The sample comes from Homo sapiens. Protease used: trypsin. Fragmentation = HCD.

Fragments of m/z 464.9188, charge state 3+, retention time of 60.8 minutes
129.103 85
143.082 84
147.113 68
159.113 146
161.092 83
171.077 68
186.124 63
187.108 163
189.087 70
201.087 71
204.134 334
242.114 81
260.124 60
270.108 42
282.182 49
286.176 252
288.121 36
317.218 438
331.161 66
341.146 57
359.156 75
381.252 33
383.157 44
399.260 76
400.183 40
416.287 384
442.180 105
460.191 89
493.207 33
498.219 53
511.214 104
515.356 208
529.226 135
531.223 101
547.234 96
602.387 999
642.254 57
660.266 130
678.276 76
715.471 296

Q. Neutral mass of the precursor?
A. 1391.735 Da [(m/z − 1.00728) × 3].

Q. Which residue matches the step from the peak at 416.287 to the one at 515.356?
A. The step is 99.069; valine (V) has residue mass 99.068 and matches it.

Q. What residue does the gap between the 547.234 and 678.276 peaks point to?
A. Gap of 131.042 observed, consistent with residue mass 131.040 for methionine (M).

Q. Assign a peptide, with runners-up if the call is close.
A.
1. TSAAESMISVVLGK (prob. 99%)

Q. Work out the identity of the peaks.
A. {"y1": 147.113, "y2": 204.134, "y3": 317.218, "y3 2+": 159.113, "y4": 416.287, "y5": 515.356, "y6": 602.387, "y7": 715.471, "b2": 189.087, "b3": 260.124, "b4": 331.161, "b6": 547.234, "b7": 678.276, "y1-H2O": 129.103, "y2-H2O": 186.124, "y2-NH3": 187.108, "y4-NH3": 399.260, "b2-H2O": 171.077, "b3-H2O": 242.114, "b6-H2O": 529.226, "b7-H2O": 660.266, "a2": 161.092, "AA internal": 143.082, "AE internal": 201.087, "AES-H2O internal": 270.108, "SVV internal": 286.176, "AES internal": 288.121, "SAAE internal": 359.156}